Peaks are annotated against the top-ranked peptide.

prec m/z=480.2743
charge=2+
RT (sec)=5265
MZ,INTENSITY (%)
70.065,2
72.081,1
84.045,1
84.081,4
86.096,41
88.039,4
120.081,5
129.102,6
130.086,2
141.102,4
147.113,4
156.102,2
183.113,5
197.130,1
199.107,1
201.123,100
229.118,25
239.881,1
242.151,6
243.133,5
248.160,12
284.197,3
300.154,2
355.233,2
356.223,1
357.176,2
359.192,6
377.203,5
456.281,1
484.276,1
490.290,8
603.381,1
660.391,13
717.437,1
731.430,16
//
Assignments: 147.113: y1 +K, 248.160: y2 +T, 377.203: y3 +E, 490.290: y4 +L, 660.391: y6 +GI, 731.430: y7 +A, 229.118: b2 +DL, 300.154: b3 +A, 357.176: b4 +G, 129.102: y1-H2O, 130.086: y1-NH3, 359.192: y3-H2O, 88.039: a1, 201.123: a2, 242.151: LAG internal, 243.133: LE internal, 284.197: GIL internal, 355.233: LAGI internal, 84.045: immonium E-H2O, 84.081: immonium K-NH3, 86.096: immonium L/I
Peptide: DLAGILETK
Estimated confidence: near certain, 99%
Runners-up: none close
Modifications: none
Elemental formula: C42H74N10O15
Mass error: +0.6 ppm
Explained intensity: 90%
Bonds covered: 7 of 8
Residues whose order the peaks leave open: D1-L2

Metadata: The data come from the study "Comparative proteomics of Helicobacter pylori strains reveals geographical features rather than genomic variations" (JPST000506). Conditions of this sample: organism: Helicobacter pylori. Digested with trypsin.